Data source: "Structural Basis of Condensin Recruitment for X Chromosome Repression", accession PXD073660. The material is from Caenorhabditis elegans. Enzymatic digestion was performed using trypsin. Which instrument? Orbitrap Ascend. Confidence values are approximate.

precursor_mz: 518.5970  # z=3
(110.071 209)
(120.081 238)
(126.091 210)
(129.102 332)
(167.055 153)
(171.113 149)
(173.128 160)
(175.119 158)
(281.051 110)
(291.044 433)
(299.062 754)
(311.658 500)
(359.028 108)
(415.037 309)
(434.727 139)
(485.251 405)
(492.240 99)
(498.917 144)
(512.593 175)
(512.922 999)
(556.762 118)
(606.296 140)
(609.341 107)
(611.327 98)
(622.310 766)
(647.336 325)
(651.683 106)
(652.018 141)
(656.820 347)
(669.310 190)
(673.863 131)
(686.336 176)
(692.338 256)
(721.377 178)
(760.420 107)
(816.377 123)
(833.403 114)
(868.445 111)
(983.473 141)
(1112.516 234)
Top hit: (+42.01)-KATVEDFVHYFR
Match probability: 90%
Modified residues: acetylation on the N-terminus; Chemical formula: C73H104N18O20; Error: +1.1 ppm; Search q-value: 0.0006; Source protein: Condensin complex subunit dpy-26 (dpy-26, G5EGE9); Residues: 784-795; Protein's organism: Caenorhabditis elegans; Precursor neutral mass: 1552.769 Da; Residues the ladder does not order: Y10-F11
What each peak is:
110.07	imm H
120.08	imm F
171.11	b1
175.12	y1
311.66	y4^2
434.73	y6^2
485.25	y3
492.24	y7^2
512.59	p-18^3
512.92	p-17^3
556.76	y8^2
606.30	y9^2
622.31	y4
656.82	y10^2
669.31	b6-17
686.34	b6
692.34	y11^2
721.38	y5
816.38	b7-17
833.40	b7
868.45	y6
983.47	y7
1112.52	y8